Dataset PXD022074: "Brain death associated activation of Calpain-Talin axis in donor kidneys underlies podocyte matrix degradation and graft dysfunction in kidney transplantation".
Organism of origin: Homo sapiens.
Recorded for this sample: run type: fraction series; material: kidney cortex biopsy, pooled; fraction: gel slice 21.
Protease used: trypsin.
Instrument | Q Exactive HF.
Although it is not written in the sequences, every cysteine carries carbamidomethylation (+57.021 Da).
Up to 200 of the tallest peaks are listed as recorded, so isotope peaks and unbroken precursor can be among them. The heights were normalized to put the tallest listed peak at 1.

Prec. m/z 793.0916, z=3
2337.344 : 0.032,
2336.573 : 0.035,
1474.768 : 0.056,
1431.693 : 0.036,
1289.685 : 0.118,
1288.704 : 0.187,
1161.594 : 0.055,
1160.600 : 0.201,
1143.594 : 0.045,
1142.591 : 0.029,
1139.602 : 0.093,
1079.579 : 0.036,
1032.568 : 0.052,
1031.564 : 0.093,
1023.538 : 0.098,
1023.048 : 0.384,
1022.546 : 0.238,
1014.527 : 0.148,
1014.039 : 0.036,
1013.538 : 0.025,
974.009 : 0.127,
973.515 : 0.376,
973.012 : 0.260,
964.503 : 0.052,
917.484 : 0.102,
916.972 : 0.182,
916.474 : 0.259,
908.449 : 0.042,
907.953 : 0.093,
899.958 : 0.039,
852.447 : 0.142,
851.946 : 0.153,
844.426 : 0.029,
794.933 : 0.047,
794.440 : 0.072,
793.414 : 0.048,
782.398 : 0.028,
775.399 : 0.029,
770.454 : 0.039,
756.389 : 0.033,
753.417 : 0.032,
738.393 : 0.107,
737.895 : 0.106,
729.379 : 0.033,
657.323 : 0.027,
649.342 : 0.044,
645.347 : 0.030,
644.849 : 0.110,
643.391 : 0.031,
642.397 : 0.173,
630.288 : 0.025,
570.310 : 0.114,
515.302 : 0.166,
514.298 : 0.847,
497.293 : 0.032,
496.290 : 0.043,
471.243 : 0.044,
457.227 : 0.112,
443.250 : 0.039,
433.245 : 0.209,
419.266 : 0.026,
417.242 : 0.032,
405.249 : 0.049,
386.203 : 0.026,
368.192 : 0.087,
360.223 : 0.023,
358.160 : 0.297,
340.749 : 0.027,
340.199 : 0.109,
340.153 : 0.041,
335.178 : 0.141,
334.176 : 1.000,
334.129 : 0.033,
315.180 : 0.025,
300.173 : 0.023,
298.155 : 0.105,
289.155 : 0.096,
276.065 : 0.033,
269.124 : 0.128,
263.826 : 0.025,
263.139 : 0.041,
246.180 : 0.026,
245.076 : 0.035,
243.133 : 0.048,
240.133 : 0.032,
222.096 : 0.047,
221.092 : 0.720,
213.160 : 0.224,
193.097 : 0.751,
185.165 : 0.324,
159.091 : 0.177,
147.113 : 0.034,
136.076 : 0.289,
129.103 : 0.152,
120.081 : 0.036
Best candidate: GYIVIEDLWKENFQKPGNVK
Est. probability: 99%
Alternative assignments: none close
Calculated monoisotopic mass: 2376.2478 Da; Mass error: +2.2 ppm; Explained intensity: 84%; Bond coverage: 16 of 19; Protein's organism: Homo sapiens; Observed mass: 2376.253 Da; Stretches of unproven order: G1-Y2, D7-L8, N12-F13
Fragment matches: 120.081 = immonium F, 129.103 = y1-H2O, 136.076 = immonium Y, 147.113 = y1, 159.091 = immonium W, 185.165 = int. IV-CO, 193.097 = a2, 213.160 = int. IV, 221.092 = b2, 222.096 = b2 iso1, 243.133 = int. IE, 245.076 = int. ED, 246.180 = y2, 269.124 = int. PGN, 300.173 = int. LW, 315.180 = int. WK, 334.176 = b3, 335.178 = b3 iso1, 358.160 = int. IED, 360.223 = y3, 368.192 = int. PGNV, 405.249 = a4, 417.242 = y4, 433.245 = b4, 457.227 = int. VIED, 471.243 = int. IEDL, 514.298 = y5, 515.302 = y5 iso1, 642.397 = y6, 644.849 = y11^2, 645.347 = y11^2 iso1, 729.379 = y12-NH3^2, 737.895 = y12^2, 738.393 = y12^2 iso1, 753.417 = y7-NH3, 770.454 = y7, 851.946 = y14^2, 852.447 = y14^2 iso1, 907.953 = y15-NH3^2, 908.449 = y15-NH3^2 iso1, 916.474 = y15^2, 916.972 = y15^2 iso1, 964.503 = y16-NH3^2, 973.012 = y16^2, 973.515 = y16^2 iso1, 974.009 = y16^2 iso2, 1013.538 = y17-H2O^2, 1014.039 = y17-NH3^2, 1014.527 = y9-NH3, 1022.546 = y17^2, 1023.048 = y17^2 iso1, 1031.564 = y9, 1032.568 = y9 iso1, 1142.591 = y10-H2O, 1143.594 = y10-NH3, 1160.600 = y10, 1161.594 = y10 iso1, 1288.704 = y11, 1474.768 = y12